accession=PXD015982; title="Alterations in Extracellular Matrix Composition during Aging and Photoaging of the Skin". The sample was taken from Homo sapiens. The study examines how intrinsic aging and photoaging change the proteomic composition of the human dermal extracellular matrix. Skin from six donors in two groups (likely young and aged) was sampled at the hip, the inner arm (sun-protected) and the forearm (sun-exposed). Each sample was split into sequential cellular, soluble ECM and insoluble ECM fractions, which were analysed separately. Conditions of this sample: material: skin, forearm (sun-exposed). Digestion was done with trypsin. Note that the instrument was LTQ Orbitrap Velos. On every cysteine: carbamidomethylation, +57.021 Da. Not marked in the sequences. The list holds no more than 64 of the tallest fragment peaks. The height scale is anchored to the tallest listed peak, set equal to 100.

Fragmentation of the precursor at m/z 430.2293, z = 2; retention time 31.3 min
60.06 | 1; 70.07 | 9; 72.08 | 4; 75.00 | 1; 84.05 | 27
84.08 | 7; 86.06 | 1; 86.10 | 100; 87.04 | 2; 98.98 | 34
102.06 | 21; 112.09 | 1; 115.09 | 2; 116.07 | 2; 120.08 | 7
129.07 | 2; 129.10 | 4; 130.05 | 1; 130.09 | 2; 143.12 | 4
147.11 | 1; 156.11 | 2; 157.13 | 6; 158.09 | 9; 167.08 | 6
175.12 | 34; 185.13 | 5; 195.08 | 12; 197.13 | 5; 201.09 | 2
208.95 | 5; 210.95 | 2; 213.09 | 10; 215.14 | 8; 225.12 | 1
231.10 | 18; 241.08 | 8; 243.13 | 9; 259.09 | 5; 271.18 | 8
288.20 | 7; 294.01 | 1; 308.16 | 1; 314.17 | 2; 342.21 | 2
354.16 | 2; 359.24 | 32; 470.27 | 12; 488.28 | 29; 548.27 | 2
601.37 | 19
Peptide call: EELEALR
Est. probability: 0.98
Modifications: none
Elemental formula: C36H62N10O14
Mass error: -0.8 ppm
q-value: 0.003
Order taken from the database: none
Fragment ions:
86.10,immonium L/I
175.12,y1
359.24,y3
488.28,y4
84.05,immonium E-H2O
102.06,a1
601.37,y5
231.10,a2
470.27,y4-H2O
243.13,EL internal
158.09,y1-NH3
241.08,b2-H2O
215.14,EL-CO internal
271.18,y2-NH3
288.20,y2
157.13,AL-CO internal
259.09,b2
185.13,AL internal
342.21,y3-NH3
314.17,LEA internal
201.09,EA internal
354.16,b3-H2O
112.09,immonium R-NH3
225.12,EL-H2O internal